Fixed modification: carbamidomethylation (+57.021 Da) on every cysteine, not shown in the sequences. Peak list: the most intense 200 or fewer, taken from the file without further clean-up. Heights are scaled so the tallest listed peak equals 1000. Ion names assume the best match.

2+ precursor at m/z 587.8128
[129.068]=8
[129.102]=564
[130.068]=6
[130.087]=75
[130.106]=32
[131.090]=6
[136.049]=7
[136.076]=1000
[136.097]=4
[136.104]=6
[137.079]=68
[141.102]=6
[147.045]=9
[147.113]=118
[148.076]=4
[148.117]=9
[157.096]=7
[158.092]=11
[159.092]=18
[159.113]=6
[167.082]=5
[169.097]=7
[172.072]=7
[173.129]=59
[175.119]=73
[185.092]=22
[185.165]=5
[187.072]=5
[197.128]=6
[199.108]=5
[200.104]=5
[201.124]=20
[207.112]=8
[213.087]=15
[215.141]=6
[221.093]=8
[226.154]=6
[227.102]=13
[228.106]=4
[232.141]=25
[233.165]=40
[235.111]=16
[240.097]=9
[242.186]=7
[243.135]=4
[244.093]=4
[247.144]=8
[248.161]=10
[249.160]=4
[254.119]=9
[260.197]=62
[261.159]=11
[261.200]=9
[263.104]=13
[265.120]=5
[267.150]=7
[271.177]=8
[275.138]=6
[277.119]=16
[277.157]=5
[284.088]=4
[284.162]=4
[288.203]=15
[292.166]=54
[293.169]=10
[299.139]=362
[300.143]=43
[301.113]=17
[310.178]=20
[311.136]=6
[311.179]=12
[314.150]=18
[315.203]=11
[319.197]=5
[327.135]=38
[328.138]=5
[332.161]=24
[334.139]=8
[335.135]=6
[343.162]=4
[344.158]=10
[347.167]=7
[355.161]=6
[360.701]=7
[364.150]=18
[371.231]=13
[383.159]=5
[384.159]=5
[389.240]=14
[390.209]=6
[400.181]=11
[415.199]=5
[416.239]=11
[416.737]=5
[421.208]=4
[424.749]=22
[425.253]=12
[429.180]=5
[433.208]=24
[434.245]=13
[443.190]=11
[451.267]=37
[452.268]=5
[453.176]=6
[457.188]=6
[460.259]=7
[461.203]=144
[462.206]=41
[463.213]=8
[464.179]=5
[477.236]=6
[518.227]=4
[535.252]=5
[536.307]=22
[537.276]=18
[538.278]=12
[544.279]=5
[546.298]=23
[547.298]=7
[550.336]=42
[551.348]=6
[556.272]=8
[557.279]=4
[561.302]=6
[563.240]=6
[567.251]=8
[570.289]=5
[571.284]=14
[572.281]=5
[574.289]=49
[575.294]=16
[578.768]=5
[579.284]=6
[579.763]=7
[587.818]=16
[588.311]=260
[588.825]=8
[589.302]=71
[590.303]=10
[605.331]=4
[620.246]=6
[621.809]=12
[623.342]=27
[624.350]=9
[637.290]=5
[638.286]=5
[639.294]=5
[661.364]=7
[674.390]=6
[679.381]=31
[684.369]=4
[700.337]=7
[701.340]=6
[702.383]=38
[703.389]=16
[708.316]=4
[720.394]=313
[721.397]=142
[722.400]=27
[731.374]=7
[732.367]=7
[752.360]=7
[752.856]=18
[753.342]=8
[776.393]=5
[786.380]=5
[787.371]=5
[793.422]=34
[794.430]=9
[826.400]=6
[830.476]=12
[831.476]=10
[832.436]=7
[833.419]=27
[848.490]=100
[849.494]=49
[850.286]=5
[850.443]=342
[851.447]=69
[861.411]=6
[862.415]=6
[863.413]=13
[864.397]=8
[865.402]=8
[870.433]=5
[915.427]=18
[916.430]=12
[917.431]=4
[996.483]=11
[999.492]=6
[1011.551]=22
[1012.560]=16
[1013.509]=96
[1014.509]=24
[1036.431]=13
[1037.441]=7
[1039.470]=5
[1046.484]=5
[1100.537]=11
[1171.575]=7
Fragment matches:
- y1-H2O, 129.102
- y1-NH3, 130.087
- y1-H2O isotope, 130.106
- y1-NH3 isotope, 131.090
- immonium Y, 136.076
- immonium Y isotope, 137.079
- y1, 147.113
- y1 isotope, 148.117
- internal PS-CO, 157.096
- internal PS-H2O, 167.082
- internal PS, 185.092
- internal EI-CO, 215.141
- internal KP, 226.154
- y2-H2O, 242.186
- internal EI, 243.135
- y2, 260.197
- y2 isotope, 261.200
- internal FE, 277.119
- internal YK, 292.166
- internal YK isotope, 293.169
- a2, 299.139
- a2 isotope, 300.143
- internal PSF-H2O, 314.150
- b2, 327.135
- b2 isotope, 328.138
- internal PSF, 332.161
- y6 2+, 360.701
- internal SFE, 364.150
- y3-H2O, 371.231
- y3, 389.240
- y7-NH3 2+, 416.239
- y7-NH3 2+ isotope, 416.737
- y7 2+, 424.749
- y7 2+ isotope, 425.253
- internal KPSF, 460.259
- internal PSFE, 461.203
- internal PSFE isotope, 462.206
- internal PSFE 2nd isotope, 463.213
- internal SFEI, 477.236
- b4-NH3, 535.252
- y4, 536.307
- internal PSFEI, 574.289
- internal PSFEI isotope, 575.294
- y5-H2O, 605.331
- y5, 623.342
- y5 isotope, 624.350
- y6-H2O, 702.383
- y6-H2O isotope, 703.389
- y6, 720.394
- y6 isotope, 721.397
- y6 2nd isotope, 722.400
- b6, 786.380
- y7-H2O, 830.476
- y7-H2O isotope, 831.476
- y7, 848.490
- y7 isotope, 849.494
- b7, 915.427
- b7 isotope, 916.430
- b7 2nd isotope, 917.431
- y8, 1011.551
- y8 isotope, 1012.560
Best hit: YYKPSFEIK
Assignment confidence: 0.99
PTMs: none
Molecular formula: C58H83N11O15
Theoretical neutral mass: 1173.6070 Da
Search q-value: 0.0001
Precursor neutral mass: 1173.611 Da
Order not shown by the fragments: none

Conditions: Species: Bombyx mori. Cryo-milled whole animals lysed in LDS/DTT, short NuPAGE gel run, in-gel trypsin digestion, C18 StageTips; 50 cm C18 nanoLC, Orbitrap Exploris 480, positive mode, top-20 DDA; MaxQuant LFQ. Experimental condition: material: whole animal; time: egg, freshly laid (white); stage: egg. Digestion protease: trypsin. The mass spectrometer used was Orbitrap Exploris 480, with HCD as the fragmentation method.